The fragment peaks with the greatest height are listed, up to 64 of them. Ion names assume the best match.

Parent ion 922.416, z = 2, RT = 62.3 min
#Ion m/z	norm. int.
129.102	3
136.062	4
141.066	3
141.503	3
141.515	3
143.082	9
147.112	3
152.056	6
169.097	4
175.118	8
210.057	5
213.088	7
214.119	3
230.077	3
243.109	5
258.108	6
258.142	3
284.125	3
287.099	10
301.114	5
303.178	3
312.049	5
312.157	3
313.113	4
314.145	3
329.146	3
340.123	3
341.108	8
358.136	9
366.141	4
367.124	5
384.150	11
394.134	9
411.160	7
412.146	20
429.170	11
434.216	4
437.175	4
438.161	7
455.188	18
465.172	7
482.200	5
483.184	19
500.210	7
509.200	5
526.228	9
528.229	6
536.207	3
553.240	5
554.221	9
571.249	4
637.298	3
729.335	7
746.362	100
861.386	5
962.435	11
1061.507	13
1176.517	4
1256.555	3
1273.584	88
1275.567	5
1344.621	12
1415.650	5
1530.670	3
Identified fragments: y_1 = 175.118 | y_2 = 303.178 | y_3 = 434.216 | y_6 = 746.362 | y_7 = 861.386 | y_8 = 962.435 | y_9 = 1061.507 | y_10 = 1176.517 | y_11 = 1273.584 | y_11^2 = 637.298 | y_12 = 1344.621 | y_13 = 1415.650 | y_14 = 1530.670 | b_2 = 143.082 | b_4 = 314.145 | b_5 = 429.170 | b_6 = 500.210 | b_7 = 571.249 | y_6-NH3 = 729.335 | y_11-NH3 = 1256.555 | b_5-H2O = 411.160 | b_5-NH3 = 412.146 | b_6-H2O = 482.200 | b_6-NH3 = 483.184 | b_7-H2O = 553.240 | b_7-NH3 = 554.221 | internal-AP = 169.097 | internal-PD = 213.088 | internal-ND = 230.077 | internal-AGN = 243.109 | internal-DAA = 258.108 | internal-APD = 284.125 | internal-GND = 287.099 | internal-NDA = 301.114 | internal-PDV = 312.157 | internal-AGND = 358.136 | internal-PDVTD = 528.229
Best candidate: AAGNDAAPDVTDPSQMQR (99%)
Chemical formula: C73H118N24O30S
Theoretical neutral mass: 1842.8166 Da
Share of listed intensity explained: 75%
Cleavages seen: 13 of 17
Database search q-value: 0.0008
Protein's organism: Caenorhabditis elegans
Precursor neutral mass: 1842.817 Da
Specificity: one end was not made by the enzyme
Order taken from the database: G3-N4, P13-Q15

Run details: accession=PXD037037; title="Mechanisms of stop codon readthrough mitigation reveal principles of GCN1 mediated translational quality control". The study's record names Caenorhabditis elegans and Homo sapiens. Enzyme used for proteolysis: trypsin. MS/MS on Q Exactive HF, fragmentation by HCD.